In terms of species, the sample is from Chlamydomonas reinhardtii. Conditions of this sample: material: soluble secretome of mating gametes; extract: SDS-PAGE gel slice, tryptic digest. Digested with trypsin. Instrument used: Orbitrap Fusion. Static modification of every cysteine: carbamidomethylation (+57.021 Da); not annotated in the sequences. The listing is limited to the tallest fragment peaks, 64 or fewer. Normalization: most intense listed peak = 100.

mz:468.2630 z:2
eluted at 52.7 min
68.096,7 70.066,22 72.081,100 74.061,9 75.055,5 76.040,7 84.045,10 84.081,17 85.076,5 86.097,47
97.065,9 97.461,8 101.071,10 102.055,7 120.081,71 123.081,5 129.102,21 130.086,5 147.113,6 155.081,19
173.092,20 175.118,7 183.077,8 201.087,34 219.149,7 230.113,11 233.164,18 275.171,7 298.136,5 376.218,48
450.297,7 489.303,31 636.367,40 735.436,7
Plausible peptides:
* EAVFITQK (confidence 0.99)
Modifications: none
Precursor mass error: -1.0 ppm
Cleavages seen: 6 of 7
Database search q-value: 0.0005
Source protein: Dihydroorotase, mitochondrial (CHLRE_11g467550v5, A0A2K3D822)
Protein positions: 196-203
Explained peaks: 72.081 [immonium V], 74.061 [immonium T], 84.045 [immonium E-H2O], 84.081 [immonium K-NH3], 86.097 [immonium L/I], 101.071 [immonium Q], 102.055 [a1], 120.081 [immonium F], 129.102 [y1-H2O], 130.086 [y1-NH3], 147.113 [y1], 173.092 [a2], 183.077 [b2-H2O], 201.087 [b2], 230.113 [internal TQ], 275.171 [y2], 376.218 [y3], 489.303 [y4], 636.367 [y5], 735.436 [y6]